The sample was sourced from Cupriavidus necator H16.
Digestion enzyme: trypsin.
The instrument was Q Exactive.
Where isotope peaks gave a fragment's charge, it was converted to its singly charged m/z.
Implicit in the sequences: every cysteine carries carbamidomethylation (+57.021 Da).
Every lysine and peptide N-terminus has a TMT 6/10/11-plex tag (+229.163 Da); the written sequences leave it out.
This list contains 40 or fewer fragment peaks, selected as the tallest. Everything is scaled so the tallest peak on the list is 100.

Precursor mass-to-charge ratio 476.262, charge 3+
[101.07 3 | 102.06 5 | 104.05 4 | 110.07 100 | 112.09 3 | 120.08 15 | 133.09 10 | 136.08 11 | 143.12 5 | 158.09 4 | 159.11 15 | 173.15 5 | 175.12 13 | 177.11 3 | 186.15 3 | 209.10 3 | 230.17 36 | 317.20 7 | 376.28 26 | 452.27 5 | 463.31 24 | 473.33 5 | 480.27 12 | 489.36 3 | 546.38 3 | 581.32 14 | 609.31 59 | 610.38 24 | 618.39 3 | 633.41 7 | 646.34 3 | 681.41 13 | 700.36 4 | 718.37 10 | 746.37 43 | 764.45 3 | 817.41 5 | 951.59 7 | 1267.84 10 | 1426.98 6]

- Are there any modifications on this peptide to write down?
  No.

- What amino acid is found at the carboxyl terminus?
  Lysine (K).

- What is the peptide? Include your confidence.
  SYEHAFSK [99%]

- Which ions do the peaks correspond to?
  102.06 imm. E; 110.07 imm. H; 120.08 imm. F; 136.08 imm. Y; 209.10 HA internal; 230.17 whole tag; 317.20 b1; 376.28 y1; 452.27 a2; 463.31 y2; 480.27 b2; 581.32 a3; 609.31 b3; 610.38 y3; 681.41 y4; 718.37 a4; 746.37 b4; 817.41 b5

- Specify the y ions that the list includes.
  y1, y2, y3 and y4.